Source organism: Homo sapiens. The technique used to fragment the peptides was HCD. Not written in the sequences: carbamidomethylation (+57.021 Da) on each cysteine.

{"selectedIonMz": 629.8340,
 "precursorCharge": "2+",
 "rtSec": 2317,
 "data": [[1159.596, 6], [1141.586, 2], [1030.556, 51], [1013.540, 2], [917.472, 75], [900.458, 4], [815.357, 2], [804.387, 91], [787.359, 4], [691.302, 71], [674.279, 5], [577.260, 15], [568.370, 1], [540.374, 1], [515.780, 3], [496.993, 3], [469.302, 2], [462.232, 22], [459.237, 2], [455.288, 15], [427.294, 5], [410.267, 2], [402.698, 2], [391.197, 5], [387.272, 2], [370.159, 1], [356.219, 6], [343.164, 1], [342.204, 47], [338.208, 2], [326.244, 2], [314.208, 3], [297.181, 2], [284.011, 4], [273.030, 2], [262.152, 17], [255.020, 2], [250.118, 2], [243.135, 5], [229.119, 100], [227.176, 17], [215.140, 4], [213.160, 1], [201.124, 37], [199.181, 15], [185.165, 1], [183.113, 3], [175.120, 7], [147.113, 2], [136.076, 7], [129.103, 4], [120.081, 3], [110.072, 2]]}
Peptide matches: {"VEILLNDAESR": "very strong"}
PTMs: none | Chemical formula: C53H91N15O20 | Calculated monoisotopic mass: 1257.6565 Da | Error: -2.4 ppm | Backbone bonds with an ion: 10 of 10 | From protein: Vacuolar protein sorting-associated protein 26B (VPS26B, Q4G0F5) | Position in protein: 12-22 | Order not shown by the fragments: none
Explained peaks: 175.12 y1, 199.18 int(IL-CO), 201.12 a2, 215.14 int(EI-CO), 227.18 int(IL), 229.12 b2, 243.14 int(EI), 262.15 y2, 314.21 a3, 338.21 int(EIL-H2O), 342.20 b3, 343.16 int(LND), 356.22 int(EIL), 391.20 y3, 402.70 y7++, 427.29 a4, 455.29 b4, 459.24 y8++, 462.23 y4, 469.30 int(EILL), 515.78 y9++, 540.37 a5, 568.37 b5, 577.26 y5, 674.28 y6-NH3, 691.30 y6, 787.36 y7-NH3, 804.39 y7, 917.47 y8, 1030.56 y9, 1141.59 y10-H2O, 1159.60 y10